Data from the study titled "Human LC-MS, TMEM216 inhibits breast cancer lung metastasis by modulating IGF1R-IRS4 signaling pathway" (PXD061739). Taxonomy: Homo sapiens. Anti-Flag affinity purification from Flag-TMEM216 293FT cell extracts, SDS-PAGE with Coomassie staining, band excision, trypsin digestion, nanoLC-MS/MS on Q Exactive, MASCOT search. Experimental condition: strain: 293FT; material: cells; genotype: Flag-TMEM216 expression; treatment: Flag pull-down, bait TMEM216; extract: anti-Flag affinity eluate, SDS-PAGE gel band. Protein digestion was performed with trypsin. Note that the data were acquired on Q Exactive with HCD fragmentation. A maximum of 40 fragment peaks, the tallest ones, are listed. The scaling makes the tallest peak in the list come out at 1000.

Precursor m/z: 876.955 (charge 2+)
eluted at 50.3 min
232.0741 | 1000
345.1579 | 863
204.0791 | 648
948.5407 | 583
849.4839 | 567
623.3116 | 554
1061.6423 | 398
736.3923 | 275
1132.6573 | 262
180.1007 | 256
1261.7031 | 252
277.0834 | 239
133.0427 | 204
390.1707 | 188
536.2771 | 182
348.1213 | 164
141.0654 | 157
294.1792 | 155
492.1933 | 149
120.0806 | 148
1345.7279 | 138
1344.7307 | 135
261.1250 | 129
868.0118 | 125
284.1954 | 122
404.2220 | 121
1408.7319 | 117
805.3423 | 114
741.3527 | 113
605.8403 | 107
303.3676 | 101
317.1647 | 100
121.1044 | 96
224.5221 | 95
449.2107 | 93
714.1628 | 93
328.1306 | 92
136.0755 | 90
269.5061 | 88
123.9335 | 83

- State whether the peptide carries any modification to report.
  Yes. Reportable: carbamidomethylation on C1 and oxidation on M4.

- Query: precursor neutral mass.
  It is 1751.895 Da, since (m/z − 1.00728) × 2 gives that value.

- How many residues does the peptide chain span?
  Length: 15 residues.

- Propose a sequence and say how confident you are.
  #1 C(cam)ALM(ox)EALVLISNQFK, probability 99%

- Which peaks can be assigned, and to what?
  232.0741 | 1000 b2
345.1579 | 863 b3
204.0791 | 648 a2
948.5407 | 583 y8
849.4839 | 567 y7
623.3116 | 554 y5
1061.6423 | 398 y9
736.3923 | 275 y6
1132.6573 | 262 y10
180.1007 | 256 none
1261.7031 | 252 y11
277.0834 | 239 int(M(ox)E)
133.0427 | 204 a1
390.1707 | 188 none
536.2771 | 182 y4
348.1213 | 164 int(M(ox)EA)
141.0654 | 157 none
294.1792 | 155 y2
492.1933 | 149 b4
120.0806 | 148 immonium F
1345.7279 | 138 none
1344.7307 | 135 none
261.1250 | 129 int(LM(ox))
868.0118 | 125 none
284.1954 | 122 int(ALV)
404.2220 | 121 none
1408.7319 | 117 y12
805.3423 | 114 b7
741.3527 | 113 b7-CH4SO
605.8403 | 107 none
303.3676 | 101 none
317.1647 | 100 a3
121.1044 | 96 none
224.5221 | 95 none
449.2107 | 93 none
714.1628 | 93 none
328.1306 | 92 none
136.0755 | 90 none
269.5061 | 88 none
123.9335 | 83 none

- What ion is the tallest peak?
  At m/z 232.0741 the ion is b2, which denotes the first 2 residues (CA), charge 1+.

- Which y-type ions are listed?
  y2, y4, y5, y6, y7, y8, y9, y10, y11 and y12.

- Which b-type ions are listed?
  b2, b3, b4 and b7.

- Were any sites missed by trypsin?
  Zero missed sites.